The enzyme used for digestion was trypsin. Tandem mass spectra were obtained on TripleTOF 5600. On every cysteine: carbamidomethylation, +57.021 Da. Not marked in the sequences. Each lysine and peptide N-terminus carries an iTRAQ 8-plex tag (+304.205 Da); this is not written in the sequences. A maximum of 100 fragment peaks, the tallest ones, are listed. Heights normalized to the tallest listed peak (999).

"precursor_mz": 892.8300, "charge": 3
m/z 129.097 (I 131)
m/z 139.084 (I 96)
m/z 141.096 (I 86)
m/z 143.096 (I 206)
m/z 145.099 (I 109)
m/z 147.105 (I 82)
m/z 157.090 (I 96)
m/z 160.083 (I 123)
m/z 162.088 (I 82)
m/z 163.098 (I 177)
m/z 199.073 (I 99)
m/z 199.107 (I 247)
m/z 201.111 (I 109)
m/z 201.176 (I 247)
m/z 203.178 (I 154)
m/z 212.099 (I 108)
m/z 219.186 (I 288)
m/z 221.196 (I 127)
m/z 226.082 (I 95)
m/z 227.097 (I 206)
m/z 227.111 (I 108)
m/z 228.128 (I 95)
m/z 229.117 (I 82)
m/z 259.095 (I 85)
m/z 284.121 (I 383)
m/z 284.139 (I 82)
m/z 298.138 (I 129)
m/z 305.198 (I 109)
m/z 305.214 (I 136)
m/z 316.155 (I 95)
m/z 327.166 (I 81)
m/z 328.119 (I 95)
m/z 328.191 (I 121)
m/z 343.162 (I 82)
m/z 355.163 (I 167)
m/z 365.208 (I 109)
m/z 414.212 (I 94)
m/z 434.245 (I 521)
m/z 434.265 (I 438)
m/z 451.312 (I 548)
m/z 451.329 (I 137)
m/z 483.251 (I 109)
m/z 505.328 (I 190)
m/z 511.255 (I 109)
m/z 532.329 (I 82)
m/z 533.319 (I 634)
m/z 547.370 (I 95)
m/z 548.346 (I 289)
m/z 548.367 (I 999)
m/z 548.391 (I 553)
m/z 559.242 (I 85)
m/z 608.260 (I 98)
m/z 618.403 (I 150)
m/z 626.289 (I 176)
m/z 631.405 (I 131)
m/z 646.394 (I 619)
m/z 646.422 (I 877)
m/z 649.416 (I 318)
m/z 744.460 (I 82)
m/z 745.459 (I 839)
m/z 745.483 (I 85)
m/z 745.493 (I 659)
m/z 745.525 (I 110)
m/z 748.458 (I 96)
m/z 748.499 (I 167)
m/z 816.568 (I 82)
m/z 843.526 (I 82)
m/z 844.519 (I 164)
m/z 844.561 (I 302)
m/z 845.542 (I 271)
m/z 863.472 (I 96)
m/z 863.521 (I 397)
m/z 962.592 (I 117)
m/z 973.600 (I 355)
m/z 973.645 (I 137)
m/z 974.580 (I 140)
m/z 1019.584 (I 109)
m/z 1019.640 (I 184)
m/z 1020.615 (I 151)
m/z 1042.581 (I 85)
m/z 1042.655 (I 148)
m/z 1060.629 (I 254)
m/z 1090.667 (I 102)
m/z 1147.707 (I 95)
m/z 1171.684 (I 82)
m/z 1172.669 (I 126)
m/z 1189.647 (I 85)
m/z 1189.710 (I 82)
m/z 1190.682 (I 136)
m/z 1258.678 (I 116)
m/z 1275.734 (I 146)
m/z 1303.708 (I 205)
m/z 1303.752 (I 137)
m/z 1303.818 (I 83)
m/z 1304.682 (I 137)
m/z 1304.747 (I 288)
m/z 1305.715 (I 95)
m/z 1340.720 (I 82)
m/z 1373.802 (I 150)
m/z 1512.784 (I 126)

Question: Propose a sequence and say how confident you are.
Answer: EVLVVESENPEGAGVDVTPK
Est. probability: 0.99

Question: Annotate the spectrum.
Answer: y(2) (548.367), b(3) (646.422), b(2) (533.319), y(1) (451.312), b(1) (434.265), y(5) (863.521), b(6) (973.600), y(3) (649.416), b(5) (844.561), b(7) (1060.629), b(9) (1303.708), a(2) (505.328), internal PEGA (355.163), y(4) (748.499), a(3) (618.403), cleaved tag (305.214), y(3)-H2O (631.405), b(11)-NH3 (1512.784), internal VVE (328.191), y(6) (962.592), y(10)-H2O (1258.678), internal PEGAGV (511.255), y(7) (1019.584), y(8) (1090.667), b(8) (1189.647), b(4) (745.483), internal AGVD (343.162)

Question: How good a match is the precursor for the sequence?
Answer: That is an error of +7.6 ppm, since the calculated m/z is 892.8232.

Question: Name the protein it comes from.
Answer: Peptidase S9 prolyl oligopeptidase catalytic domain-containing protein (Ahy_A01g004743, A0A445EWY5), residues 56 to 75.